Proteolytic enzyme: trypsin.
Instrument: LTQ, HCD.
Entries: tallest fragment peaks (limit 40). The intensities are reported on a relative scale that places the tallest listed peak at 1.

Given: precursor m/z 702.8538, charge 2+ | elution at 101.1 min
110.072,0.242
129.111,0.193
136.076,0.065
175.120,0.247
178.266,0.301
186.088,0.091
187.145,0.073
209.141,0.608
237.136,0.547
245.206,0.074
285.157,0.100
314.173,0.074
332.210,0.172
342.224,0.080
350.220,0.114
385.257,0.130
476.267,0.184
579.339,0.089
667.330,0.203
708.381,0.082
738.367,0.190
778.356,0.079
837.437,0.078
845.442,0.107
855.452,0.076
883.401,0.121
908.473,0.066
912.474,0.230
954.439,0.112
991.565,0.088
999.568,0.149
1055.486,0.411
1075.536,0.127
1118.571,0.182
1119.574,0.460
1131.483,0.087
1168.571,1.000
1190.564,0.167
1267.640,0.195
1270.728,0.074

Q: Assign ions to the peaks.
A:
175.120	y1
476.267	y4
883.401	y7
954.439	y8
1055.486	y9
1168.571	y10
1267.640	y11
237.136	b2
350.220	b3
332.210	b3-H2O
209.141	a2
110.072	Imm-H
136.076	Imm-Y

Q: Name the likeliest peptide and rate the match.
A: HVITAYEDLGMR (confidence 0.99)